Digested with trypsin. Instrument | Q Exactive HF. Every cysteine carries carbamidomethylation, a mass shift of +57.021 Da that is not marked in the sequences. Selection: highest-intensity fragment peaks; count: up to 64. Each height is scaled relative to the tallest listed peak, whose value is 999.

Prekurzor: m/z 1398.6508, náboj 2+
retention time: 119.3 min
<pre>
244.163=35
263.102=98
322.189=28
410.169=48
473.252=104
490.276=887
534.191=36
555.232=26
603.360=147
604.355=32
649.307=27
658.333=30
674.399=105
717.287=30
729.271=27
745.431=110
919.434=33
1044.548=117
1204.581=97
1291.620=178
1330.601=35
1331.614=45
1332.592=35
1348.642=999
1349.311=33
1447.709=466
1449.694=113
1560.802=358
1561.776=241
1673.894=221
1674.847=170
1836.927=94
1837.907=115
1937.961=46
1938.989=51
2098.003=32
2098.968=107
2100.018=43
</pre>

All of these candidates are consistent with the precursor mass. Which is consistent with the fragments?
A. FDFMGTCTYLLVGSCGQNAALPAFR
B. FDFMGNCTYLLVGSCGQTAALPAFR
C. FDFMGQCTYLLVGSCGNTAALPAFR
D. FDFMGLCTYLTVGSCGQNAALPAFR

Answer: A
Tally of matched b and y ions: 17 for A, 7 for B, 7 for C and 12 for D.

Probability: 0.99
Labelled peaks:
322.189	y2
490.276	y4
603.360	y5
674.399	y6
745.431	y7
1044.548	y10
1204.581	y11
1291.620	y12
1348.642	y13
1447.709	y14
1560.802	y15
1673.894	y16
1836.927	y17
1937.961	y18
2098.003	y19
263.102	b2
410.169	b3
473.252	y4-NH3
1331.614	y13-NH3